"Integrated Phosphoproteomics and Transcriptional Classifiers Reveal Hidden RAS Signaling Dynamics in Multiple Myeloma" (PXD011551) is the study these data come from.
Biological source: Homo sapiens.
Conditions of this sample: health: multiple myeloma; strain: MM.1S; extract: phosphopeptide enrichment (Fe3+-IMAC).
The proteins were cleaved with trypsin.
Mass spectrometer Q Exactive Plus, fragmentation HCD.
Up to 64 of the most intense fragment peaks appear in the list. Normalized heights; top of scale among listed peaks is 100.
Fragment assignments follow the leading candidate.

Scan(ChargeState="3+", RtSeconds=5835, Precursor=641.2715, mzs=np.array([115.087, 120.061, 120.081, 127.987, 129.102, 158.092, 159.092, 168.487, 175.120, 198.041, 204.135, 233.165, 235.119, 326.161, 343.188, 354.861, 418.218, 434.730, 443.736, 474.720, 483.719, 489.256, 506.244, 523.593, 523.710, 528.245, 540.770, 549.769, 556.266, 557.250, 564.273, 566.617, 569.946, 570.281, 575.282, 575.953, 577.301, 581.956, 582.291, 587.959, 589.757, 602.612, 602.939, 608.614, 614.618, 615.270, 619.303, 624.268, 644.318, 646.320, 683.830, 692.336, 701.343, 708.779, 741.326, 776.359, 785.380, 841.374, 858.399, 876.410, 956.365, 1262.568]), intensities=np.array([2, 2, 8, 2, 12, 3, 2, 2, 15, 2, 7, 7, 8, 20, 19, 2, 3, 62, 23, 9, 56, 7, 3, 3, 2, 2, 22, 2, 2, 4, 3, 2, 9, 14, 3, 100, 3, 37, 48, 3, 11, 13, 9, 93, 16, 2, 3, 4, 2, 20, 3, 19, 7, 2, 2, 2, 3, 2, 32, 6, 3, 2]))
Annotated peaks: {"y1-NH3": 158.092, "immonium W": 159.092, "y1": 175.120, "PH internal": 235.119, "b2-NH3": 326.161, "b2": 343.188, "y3": 418.218, "y8-H3PO4++": 434.730, "y8-H2O++": 474.720, "y8++": 483.719, "y4": 489.256, "y10-H3PO4++": 540.770, "b4": 577.301, "y10++": 589.757, "precursor-H3PO4+++": 608.614, "y11-H3PO4++": 624.268, "b5-H3PO4": 646.320, "y13-H3PO4++": 741.326, "b7-H3PO4": 858.399, "b7": 956.365}
Shortlist:
* WRPHS[+79.9663]PDGPRS[+79.9663]AGWR	0.99
Mods: phosphorylation on S5 and phosphorylation on S11; Precursor mass error: -0.4 ppm; Matched intensity: 50%; Backbone bonds with an ion: 7 of 14; Neutral mass: 1920.793 Da; Order taken from the database: W1-R2, P3-H4, P6-D7, G8-S11, G13-W14